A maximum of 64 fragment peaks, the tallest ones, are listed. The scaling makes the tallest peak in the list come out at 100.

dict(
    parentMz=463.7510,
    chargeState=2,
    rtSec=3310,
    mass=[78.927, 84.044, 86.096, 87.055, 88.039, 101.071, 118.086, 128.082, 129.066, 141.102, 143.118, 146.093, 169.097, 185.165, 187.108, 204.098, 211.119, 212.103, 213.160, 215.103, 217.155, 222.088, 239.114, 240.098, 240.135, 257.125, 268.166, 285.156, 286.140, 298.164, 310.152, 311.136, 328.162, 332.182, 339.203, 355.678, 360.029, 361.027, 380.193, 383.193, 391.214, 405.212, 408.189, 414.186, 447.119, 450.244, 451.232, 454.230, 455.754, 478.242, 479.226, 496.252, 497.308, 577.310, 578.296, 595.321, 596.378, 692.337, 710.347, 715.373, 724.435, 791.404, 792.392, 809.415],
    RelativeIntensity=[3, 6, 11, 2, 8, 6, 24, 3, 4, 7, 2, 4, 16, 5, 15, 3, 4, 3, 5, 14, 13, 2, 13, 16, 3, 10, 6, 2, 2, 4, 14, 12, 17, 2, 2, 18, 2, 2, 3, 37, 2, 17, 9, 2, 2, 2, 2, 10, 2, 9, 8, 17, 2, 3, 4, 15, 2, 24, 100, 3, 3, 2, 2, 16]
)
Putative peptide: QQAPAVDVV
Estimated confidence: 99%
Formula: C40H67N11O14 | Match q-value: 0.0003 | Protein match: WD repeat-containing protein 36 (WDR36, Q8NI36) | Precursor neutral mass: 925.487 Da | Residues whose order the peaks leave open: P4-A5
Fragment annotation: 710.347 (b7), 383.193 (internal PAVD), 118.086 (y1), 692.337 (b7-H2O), 328.162 (b3), 496.252 (b5), 240.098 (b2-NH3), 809.415 (b8), 169.097 (internal AP), 187.108 (internal VD-CO), 595.321 (b6), 215.103 (internal VD), 310.152 (b3-H2O), 217.155 (y2), 239.114 (b2-H2O), 311.136 (b3-NH3), 257.125 (b2), 478.242 (b5-H2O), 408.189 (b4-NH3), 88.039 (immonium D), 479.226 (b5-NH3), 141.102 (internal AP-CO), 84.044 (immonium Q-NH3), 268.166 (internal PAV), 101.071 (a1), 578.296 (b6-NH3), 240.135 (internal APA), 577.310 (b6-H2O), 332.182 (y3), 791.404 (b8-H2O), 339.203 (internal APAV), 792.392 (b8-NH3), 286.140 (internal AVD)

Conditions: Sample: Homo sapiens. Recorded for this sample: run type: fraction series; strain: SK-N-MC expressing HLA-A*02:01; material: cells; health: Ewing sarcoma; treatment: interferon gamma; dose: 100 IU/mL; time: 24 h; extract: HLA class I peptides (bb7.2 immunoprecipitation); fraction: 4. The samples were not digested with a protease. For these measurements the instrument was Orbitrap Fusion and fragmentation was done by HCD.